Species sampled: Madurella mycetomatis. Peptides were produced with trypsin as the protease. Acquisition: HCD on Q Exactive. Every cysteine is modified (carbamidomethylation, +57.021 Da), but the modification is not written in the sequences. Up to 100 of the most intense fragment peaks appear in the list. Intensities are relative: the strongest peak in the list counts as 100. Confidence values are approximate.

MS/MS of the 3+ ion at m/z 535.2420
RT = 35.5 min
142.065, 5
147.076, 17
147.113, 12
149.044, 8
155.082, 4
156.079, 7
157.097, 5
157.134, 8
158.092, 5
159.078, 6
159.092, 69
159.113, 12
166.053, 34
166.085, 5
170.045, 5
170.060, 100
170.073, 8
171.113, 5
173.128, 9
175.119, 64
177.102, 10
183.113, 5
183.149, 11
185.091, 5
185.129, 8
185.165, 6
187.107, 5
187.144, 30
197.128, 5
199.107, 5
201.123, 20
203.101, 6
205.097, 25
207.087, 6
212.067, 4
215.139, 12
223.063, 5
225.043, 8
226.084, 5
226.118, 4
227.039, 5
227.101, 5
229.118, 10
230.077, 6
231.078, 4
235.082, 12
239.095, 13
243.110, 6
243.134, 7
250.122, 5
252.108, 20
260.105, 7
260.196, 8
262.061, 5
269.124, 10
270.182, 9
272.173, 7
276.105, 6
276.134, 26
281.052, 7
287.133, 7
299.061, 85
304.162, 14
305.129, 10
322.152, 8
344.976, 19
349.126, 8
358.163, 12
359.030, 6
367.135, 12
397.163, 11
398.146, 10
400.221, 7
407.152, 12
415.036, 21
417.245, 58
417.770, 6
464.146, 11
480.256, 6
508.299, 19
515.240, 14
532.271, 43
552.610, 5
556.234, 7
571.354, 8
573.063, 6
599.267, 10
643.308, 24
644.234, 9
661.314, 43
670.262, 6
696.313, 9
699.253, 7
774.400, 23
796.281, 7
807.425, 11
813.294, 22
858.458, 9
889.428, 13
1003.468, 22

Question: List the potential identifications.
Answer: WYNHNDLEDLER (confidence 0.99)

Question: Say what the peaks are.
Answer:
mz,ion
175.119,y1+ +R
304.162,y2+ +E
417.245,y3+ +L
532.271,y4+ +D
661.314,y5+ +E
774.400,y6+ +L
889.428,y7+ +D
1003.468,y8+ +N
158.092,y1-NH3+
287.133,y2-NH3+
400.221,y3-NH3+
515.240,y4-NH3+
643.308,y5-H2O+
813.294,b6-NH3+
407.152,b6-NH3++
322.152,a2+
358.163,int(DLE)
367.135,int(HND)
159.092,Imm-W

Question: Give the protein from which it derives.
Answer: serine C-palmitoyltransferase (MMYC01_201348, A0A175WF11), residues 227 to 238.